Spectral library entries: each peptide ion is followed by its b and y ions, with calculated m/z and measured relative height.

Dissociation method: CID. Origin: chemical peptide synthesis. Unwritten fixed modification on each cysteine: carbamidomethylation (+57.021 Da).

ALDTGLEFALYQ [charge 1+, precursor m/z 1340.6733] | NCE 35
'458.225','10' [b_5]  '641.329','40' [y_5]  '770.372','30' [y_6]  '847.420','190' [b_8]  '918.457','500' [b_9]  '1031.541','619' [b_10]  '1156.552','10' [y_10]  '1194.604','999' [b_11]

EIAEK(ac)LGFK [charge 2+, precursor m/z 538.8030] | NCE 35
'243.134','110' [b_2]  '294.181','270' [y_2]  '314.171','20' [b_3]  '351.203','999' [y_3]  '382.221','140' [y_6++]  '417.740','879' [y_7++]  '443.214','40' [b_4]  '464.287','539' [y_4]
'474.282','10' [y_8++]  '613.319','30' [b_5]  '634.392','999' [y_5]  '726.403','80' [b_6]  '763.435','390' [y_6]  '783.425','70' [b_7]  '834.472','739' [y_7]  '930.493','80' [b_8]

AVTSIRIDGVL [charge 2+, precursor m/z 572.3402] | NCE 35
'171.113','20' [b_2]  '231.170','10' [y_2]  '272.160','60' [b_3]  '288.192','30' [y_3]  '359.193','10' [b_4]  '371.235','20' [b_7++]  '403.219','40' [y_4]  '428.748','10' [b_8++]
'436.764','20' [y_8++]  '457.259','120' [b_9++]  '472.277','40' [b_5]  '487.287','280' [y_9++]  '506.793','999' [b_10++]  '516.303','50' [y_5]  '536.822','40' [y_10++]  '628.378','90' [b_6]
'672.404','130' [y_6]  '741.462','110' [b_7]  '785.488','50' [y_7]  '856.489','140' [b_8]  '872.520','90' [y_8]  '913.510','160' [b_9]  '973.568','250' [y_9]  '1012.579','210' [b_10]

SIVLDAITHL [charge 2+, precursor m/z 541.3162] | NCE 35
'201.123','240' [b_2]  '269.161','70' [y_2]  '300.192','270' [b_3]  '370.208','160' [y_3]  '413.276','150' [b_4]  '441.258','250' [y_8++]  '475.769','859' [b_9++]  '483.293','170' [y_4]
'497.800','40' [y_9++]  '528.303','60' [b_5]  '554.330','90' [y_5]  '599.340','80' [b_6]  '669.357','410' [y_6]  '712.424','80' [b_7]  '782.441','480' [y_7]  '813.472','80' [b_8]
'881.509','999' [y_8]  '950.531','380' [b_9]

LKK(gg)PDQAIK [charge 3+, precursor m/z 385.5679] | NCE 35
'147.113','170' [y_1]  '230.150','20' [y_4++]  '242.186','160' [b_2]  '242.666','100' [b_3++]  '260.197','40' [y_2]  '291.192','80' [b_4++]  '331.234','170' [y_3]  '336.190','430' [y_6++]
'348.706','380' [b_5++]  '412.735','90' [b_6++]  '448.253','320' [b_7++]  '457.259','529' [y_7++]  '459.293','290' [y_4]  '484.324','230' [b_3]  '504.795','220' [b_8++]  '521.306','999' [y_8++]
'574.320','100' [y_5]  '581.377','40' [b_4]  '671.372','130' [y_6]  '696.404','20' [b_5]  '895.500','30' [b_7]

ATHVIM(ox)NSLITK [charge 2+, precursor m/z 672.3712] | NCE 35
'248.160','140' [y_2]  '310.151','180' [b_3]  '361.245','60' [y_3]  '409.219','230' [b_4]  '435.711','10' [b_8++]  '474.329','40' [y_4]  '522.303','130' [b_5]  '548.795','10' [b_10++]
'561.361','50' [y_5]  '586.329','999' [y_10++]  '599.318','40' [b_11++]  '636.853','90' [y_11++]  '783.382','30' [b_7]  '822.439','220' [y_7]  '870.414','30' [b_8]  '935.523','589' [y_8]
'983.498','80' [b_9]  '1034.591','280' [y_9]  '1096.582','200' [b_10]  '1171.650','10' [y_10]  '1197.630','30' [b_11]